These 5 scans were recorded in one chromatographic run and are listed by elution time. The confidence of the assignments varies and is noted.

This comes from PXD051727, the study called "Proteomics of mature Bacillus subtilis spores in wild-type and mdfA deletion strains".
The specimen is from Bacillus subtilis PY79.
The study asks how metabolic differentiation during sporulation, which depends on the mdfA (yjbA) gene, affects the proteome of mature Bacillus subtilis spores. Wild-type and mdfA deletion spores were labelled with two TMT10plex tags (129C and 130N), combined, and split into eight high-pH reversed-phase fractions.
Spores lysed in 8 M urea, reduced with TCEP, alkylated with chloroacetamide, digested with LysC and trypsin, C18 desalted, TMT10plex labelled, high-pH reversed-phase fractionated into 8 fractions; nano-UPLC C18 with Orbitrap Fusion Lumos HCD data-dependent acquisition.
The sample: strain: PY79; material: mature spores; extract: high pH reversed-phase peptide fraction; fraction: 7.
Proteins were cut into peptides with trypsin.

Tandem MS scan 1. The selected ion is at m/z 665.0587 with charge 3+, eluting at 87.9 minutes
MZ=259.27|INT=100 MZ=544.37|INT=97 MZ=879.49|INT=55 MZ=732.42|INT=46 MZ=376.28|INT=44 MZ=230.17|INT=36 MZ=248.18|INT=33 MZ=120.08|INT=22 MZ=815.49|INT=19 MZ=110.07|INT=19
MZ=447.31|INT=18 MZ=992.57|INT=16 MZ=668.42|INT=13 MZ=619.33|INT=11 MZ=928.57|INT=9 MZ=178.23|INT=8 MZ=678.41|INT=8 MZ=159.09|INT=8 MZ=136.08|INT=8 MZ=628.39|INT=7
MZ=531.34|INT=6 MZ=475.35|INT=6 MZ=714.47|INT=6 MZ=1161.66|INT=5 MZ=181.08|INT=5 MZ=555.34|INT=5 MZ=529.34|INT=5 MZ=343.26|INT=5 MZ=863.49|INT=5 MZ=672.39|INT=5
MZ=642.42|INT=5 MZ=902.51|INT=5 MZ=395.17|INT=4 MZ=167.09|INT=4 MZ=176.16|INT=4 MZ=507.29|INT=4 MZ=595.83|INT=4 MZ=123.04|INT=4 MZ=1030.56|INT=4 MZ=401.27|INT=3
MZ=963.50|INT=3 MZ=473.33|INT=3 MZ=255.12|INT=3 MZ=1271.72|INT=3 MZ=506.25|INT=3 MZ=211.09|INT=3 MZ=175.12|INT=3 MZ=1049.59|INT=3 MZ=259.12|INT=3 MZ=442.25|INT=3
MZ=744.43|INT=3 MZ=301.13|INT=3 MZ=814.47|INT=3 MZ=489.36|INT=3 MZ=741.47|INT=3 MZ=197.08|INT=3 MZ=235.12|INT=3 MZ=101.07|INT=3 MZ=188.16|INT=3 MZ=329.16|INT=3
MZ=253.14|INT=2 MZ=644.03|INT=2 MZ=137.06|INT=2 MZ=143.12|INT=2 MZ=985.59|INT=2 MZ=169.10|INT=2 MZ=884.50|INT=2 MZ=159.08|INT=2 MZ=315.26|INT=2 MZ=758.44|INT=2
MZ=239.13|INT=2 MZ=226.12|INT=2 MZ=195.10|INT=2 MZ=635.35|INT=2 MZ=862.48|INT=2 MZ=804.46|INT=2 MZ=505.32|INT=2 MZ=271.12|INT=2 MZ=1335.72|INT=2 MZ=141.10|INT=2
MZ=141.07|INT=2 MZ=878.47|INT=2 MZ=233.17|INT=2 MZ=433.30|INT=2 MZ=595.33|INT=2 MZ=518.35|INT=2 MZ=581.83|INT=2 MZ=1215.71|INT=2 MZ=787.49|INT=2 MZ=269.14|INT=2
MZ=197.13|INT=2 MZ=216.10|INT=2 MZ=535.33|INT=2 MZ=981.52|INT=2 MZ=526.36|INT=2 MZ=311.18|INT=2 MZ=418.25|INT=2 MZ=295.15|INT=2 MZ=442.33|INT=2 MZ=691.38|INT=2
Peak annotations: 120.08 (imm. F), 141.07 (int GT-H2O), 141.10 (int PA-CO), 159.08 (int GT), 169.10 (int PA), 216.10 (int GTG), 230.17 (intact tag), 376.28 (y1), 442.25 (b2-CH4SO), 447.31 (y2), 506.25 (b2), 526.36 (y3-H2O), 544.37 (y3), 555.34 (b3-CH4SO), 619.33 (b3), 668.42 (b4-CH4SO), 714.47 (y5), 732.42 (b4), 815.49 (b5-CH4SO), 879.49 (b5), 928.57 (b6-CH4SO), 985.59 (b7-CH4SO), 992.57 (b6), 1049.59 (b7), 1271.72 (b11-CH4SO), 1335.72 (b11)
Proposed peptide: [TMT6plex]-M[Oxidation]ELLFLGTGAGIPAK[TMT6plex] via the M+1 peak
Confidence: secure
PTMs: a TMT 6/10/11-plex tag on the N-terminus, oxidation on M1 and a TMT 6/10/11-plex tag on K15
Molecular formula: C86[13C]8H156N18[15N]2O24S
Monoisotopic mass: 1991.1531 Da
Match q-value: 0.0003
Observed mass: 1992.154 Da (M+1 peak)
Residues the ladder does not order: M1-E2, T8-A10

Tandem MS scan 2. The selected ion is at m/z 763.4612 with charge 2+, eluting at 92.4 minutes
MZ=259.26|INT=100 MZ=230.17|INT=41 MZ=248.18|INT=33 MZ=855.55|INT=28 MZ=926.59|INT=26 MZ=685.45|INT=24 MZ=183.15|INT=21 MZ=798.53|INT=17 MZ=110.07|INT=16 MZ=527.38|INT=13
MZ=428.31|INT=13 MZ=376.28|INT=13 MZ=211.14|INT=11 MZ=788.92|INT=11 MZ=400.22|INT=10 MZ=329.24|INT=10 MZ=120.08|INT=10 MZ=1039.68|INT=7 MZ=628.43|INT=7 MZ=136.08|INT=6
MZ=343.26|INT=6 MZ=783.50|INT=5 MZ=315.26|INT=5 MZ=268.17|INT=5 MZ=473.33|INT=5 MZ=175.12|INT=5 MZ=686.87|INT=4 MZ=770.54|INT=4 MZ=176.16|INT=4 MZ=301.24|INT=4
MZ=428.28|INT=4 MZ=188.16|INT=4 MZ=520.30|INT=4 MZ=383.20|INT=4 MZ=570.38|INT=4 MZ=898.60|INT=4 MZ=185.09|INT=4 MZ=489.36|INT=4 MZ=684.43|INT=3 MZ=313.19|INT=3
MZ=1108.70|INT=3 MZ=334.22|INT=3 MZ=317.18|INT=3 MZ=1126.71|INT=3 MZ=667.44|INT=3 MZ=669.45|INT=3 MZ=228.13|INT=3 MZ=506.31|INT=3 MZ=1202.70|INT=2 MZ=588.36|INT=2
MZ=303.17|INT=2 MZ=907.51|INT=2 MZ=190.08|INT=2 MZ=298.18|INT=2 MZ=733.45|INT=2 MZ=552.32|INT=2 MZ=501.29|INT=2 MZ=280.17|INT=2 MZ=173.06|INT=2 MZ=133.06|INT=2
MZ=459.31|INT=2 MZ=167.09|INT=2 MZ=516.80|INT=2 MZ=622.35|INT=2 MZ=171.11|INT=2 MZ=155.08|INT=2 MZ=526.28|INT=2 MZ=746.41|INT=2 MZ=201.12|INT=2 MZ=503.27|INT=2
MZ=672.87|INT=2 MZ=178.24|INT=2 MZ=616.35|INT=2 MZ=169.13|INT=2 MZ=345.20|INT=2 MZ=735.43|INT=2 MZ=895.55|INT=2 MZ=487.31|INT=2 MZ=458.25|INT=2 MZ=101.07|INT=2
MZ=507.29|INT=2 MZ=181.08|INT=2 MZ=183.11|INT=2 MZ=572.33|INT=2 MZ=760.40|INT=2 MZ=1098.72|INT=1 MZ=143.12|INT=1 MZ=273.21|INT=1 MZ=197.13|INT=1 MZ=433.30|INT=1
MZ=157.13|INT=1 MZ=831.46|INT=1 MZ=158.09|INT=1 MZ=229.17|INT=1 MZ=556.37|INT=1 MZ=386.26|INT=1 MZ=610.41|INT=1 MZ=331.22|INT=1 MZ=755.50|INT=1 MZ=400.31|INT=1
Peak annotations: 133.06 (y1), 173.06 (y2-NH3), 190.08 (y2), 228.13 (int GLG), 230.17 (intact tag), 268.17 (int PLG), 280.17 (int LSP-H2O), 298.18 (int LSP), 301.24 (a1), 303.17 (y3), 329.24 (b1), 383.20 (y4-NH3), 400.22 (y4), 400.31 (a2), 428.31 (b2), 527.38 (b3), 610.41 (b4-H2O), 628.43 (b4), 667.44 (b5-H2O), 685.45 (b5), 770.54 (a6), 798.53 (b6), 855.55 (b7), 898.60 (a8), 926.59 (b8), 1039.68 (b9), 1108.70 (b10-H2O), 1126.71 (b10)
Proposed peptide: [TMT6plex]-VVVTGLGALSPLGN
Confidence: secure
PTMs: a TMT 6/10/11-plex tag on the N-terminus
Molecular formula: C66[13C]4H121N16[15N]O20
Monoisotopic mass: 1524.9078 Da
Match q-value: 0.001
Observed mass: 1524.908 Da
Peptide ends: one end was not made by the enzyme
Residues the ladder does not order: none

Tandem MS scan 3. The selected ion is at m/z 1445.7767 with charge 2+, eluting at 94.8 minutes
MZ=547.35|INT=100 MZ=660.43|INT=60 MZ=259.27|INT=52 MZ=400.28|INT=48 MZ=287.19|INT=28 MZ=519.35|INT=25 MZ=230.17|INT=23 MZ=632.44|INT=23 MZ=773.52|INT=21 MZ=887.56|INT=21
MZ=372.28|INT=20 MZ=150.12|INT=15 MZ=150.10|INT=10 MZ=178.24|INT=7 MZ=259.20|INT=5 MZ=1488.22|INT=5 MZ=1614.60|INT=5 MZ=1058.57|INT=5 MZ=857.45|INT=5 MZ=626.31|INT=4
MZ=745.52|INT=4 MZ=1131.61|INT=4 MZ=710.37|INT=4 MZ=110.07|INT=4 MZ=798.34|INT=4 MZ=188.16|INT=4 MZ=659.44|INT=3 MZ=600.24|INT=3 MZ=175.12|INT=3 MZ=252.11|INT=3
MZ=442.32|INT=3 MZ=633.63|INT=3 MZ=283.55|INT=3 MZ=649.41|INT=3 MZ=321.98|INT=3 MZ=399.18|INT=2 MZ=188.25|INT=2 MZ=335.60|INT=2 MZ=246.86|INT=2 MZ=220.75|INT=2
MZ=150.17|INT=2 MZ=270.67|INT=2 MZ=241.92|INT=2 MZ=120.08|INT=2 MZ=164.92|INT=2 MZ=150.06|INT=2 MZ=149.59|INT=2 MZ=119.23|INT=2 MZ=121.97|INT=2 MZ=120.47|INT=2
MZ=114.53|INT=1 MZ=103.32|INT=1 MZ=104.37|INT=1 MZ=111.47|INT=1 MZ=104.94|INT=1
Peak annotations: 110.07 (imm. H), 120.08 (imm. F), 175.12 (y1), 230.17 (intact tag), 252.11 (int HN), 259.20 (a1), 287.19 (b1), 372.28 (a2), 399.18 (int FHN), 400.28 (b2), 519.35 (a3), 547.35 (b3), 632.44 (a4), 660.43 (b4), 710.37 (y6), 745.52 (a5), 773.52 (b5), 857.45 (y7), 887.56 (b6)
Proposed peptide: [TMT6plex]-GLFIINPEGELQYQTVFHNNIGR via the M+2 peak
Confidence: probable
PTMs: a TMT 6/10/11-plex tag on the N-terminus
Molecular formula: C129[13C]4H203N34[15N]O37
Monoisotopic mass: 2887.5184 Da
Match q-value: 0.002
Observed mass: 2889.539 Da (M+2 peak)
Residues the ladder does not order: P7-V16, H18-G22

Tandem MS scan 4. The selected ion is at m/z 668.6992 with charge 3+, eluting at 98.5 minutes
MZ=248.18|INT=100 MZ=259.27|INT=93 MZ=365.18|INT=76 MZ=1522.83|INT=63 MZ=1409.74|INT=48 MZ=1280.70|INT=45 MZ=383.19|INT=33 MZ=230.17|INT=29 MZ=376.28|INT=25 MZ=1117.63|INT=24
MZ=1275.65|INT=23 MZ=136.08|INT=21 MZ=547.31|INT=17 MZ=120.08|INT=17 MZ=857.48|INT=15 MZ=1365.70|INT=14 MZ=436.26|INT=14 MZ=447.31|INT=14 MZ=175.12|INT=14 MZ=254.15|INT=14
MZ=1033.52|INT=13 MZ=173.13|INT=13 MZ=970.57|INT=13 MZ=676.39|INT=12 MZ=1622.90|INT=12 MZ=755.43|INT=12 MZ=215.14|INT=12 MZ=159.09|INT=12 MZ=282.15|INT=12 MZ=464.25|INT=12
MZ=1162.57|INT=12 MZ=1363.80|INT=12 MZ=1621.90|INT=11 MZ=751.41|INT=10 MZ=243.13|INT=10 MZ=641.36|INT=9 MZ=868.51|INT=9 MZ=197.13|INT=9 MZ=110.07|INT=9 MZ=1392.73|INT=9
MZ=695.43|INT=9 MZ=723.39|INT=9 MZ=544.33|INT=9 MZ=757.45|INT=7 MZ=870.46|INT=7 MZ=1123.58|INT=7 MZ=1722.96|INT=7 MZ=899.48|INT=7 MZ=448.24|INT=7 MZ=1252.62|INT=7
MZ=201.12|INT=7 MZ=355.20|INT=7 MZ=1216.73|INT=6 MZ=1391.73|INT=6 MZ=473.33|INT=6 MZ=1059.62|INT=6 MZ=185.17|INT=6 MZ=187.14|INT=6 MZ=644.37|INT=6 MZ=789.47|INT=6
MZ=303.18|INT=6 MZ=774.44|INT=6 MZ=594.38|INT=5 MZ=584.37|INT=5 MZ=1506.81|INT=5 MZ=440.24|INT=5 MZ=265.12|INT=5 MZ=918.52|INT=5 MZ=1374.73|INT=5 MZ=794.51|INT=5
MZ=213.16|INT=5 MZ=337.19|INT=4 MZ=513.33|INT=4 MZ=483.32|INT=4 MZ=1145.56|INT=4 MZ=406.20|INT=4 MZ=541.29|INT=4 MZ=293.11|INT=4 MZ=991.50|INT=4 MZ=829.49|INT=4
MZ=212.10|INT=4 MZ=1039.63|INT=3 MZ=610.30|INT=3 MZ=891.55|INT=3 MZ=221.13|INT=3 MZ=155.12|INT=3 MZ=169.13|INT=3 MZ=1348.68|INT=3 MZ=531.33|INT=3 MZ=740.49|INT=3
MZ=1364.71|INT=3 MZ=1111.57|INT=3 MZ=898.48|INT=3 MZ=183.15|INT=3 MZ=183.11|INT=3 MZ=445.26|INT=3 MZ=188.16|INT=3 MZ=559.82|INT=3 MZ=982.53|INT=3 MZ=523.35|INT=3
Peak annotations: 110.07 (imm. H), 120.08 (imm. F), 136.08 (imm. Y), 175.12 (y1), 230.17 (intact tag), 303.18 (y3), 440.24 (y4), 541.29 (y5), 610.30 (y6), 723.39 (y7), 870.46 (y8), 1033.52 (y9), 1162.57 (y10), 1275.65 (y11), 1374.73 (y12)
Proposed peptide: [TMT6plex]-EGLTVLEYFIS[Dehydrated]THGAR
Confidence: outside chance
Observed mass: 2003.076 Da

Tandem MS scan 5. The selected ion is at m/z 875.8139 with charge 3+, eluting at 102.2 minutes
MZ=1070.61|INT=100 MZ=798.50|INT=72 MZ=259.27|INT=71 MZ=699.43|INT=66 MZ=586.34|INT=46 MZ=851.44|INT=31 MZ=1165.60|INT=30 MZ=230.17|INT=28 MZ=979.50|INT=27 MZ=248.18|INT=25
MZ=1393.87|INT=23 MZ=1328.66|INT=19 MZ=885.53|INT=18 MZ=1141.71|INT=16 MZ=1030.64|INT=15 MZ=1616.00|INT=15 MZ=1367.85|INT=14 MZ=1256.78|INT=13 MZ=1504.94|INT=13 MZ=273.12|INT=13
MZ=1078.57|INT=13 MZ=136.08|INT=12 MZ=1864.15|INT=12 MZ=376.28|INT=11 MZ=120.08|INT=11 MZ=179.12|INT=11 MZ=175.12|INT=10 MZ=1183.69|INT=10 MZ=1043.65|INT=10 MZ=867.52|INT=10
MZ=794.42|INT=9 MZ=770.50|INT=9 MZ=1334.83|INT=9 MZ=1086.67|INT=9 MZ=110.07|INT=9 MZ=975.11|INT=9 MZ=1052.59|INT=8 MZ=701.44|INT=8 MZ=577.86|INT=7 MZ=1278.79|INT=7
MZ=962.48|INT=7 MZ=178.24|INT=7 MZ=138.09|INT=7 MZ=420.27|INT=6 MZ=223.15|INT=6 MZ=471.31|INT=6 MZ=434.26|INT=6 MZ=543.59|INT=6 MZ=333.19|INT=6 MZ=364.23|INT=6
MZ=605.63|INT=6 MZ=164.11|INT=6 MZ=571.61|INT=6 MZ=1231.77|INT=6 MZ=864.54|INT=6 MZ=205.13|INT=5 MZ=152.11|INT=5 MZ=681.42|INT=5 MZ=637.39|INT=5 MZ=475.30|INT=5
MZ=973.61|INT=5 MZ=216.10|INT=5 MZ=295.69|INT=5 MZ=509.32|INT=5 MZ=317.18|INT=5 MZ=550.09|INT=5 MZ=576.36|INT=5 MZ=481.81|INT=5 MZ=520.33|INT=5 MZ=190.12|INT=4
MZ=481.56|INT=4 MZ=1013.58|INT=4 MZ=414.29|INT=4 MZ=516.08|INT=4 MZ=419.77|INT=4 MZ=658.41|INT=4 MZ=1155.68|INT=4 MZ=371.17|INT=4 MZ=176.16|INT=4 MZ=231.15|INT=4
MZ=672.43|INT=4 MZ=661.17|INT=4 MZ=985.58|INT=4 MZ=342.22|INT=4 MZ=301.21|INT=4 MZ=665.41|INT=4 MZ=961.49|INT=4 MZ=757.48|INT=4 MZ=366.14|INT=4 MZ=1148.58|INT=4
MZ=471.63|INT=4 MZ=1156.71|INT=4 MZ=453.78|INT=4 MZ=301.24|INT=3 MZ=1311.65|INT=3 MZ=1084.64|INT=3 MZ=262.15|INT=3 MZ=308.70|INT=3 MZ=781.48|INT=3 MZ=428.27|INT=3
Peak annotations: 120.08 (imm. F), 136.08 (imm. Y), 175.12 (y1), 216.10 (int SQ), 230.17 (intact tag), 262.15 (y2), 273.12 (int SQG), 301.21 (b1), 333.19 (y3), 414.29 (b2), 471.31 (b3), 586.34 (b4), 681.42 (b5-H2O), 699.43 (b5), 770.50 (a6), 794.42 (y8), 798.50 (b6), 851.44 (y9), 867.52 (b7-H2O), 885.53 (b7), 961.49 (y10-H2O), 962.48 (y10-NH3), 979.50 (y10), 1013.58 (b8), 1052.59 (b9-H2O), 1070.61 (b9), 1078.57 (y11), 1148.58 (y12-NH3), 1165.60 (y12), 1183.69 (b10), 1311.65 (y13-NH3), 1328.66 (y13)
Proposed peptide: [TMT6plex]-AIGDLVSQGLLYSVQGGGTFVASR via the M+1 peak
Confidence: secure
PTMs: a TMT 6/10/11-plex tag on the N-terminus
Molecular formula: C114[13C]4H191N30[15N]O36
Monoisotopic mass: 2623.4173 Da
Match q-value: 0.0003
Observed mass: 2624.420 Da (M+1 peak)
Residues the ladder does not order: G17-V21